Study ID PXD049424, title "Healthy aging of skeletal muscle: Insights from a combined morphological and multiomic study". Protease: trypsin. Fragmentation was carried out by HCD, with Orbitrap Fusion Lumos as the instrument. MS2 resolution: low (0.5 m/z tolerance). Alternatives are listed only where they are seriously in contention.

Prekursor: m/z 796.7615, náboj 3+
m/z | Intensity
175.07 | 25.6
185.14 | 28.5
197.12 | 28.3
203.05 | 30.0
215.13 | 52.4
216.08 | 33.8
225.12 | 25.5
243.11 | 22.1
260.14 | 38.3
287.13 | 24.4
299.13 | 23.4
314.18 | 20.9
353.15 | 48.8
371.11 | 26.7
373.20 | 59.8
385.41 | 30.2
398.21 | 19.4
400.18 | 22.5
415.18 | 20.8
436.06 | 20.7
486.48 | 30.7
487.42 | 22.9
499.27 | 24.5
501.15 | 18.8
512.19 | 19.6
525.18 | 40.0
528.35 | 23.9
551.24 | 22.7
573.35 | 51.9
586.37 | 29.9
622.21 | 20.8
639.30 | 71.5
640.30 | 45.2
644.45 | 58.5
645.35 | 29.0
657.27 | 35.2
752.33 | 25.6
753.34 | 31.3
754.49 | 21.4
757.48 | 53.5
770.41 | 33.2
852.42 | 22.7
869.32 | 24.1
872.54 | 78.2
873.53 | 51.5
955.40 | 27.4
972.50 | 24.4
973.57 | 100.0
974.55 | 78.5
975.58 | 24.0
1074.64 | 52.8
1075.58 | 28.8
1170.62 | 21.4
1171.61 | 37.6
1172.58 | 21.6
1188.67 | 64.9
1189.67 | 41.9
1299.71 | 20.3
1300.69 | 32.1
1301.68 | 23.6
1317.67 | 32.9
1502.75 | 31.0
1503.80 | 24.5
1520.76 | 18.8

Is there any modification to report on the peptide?
None.

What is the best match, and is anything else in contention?
1. ELQTNALVCVENTTDLASILIK - firm

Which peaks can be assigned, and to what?
y9 (973.57), y9 M+1 (974.55), y8 (872.54), b6-H2O (639.30), y11 (1188.67), y3 (373.20), y6 (644.45), y7 (757.48), y10 (1074.64), a2 (215.13), y5 (573.35), y8 M+1 (873.53), b3-H2O (353.15), y11 M+1 (1189.67), y2 (260.14), b6 (657.27), b7 (770.41), y12 (1317.67), b7-NH3 (753.34), y4 (486.48), y6 M+1 (645.35), y10 M+1 (1075.58), b9-NH3 (955.40), b3 (371.11), b7-H2O (752.33), b2-H2O (225.12), y5++ (287.13), b9 (972.50), b8 (869.32), b8-NH3 (852.42), b2 (243.11), y11-H2O (1170.62), y12-H2O (1299.71)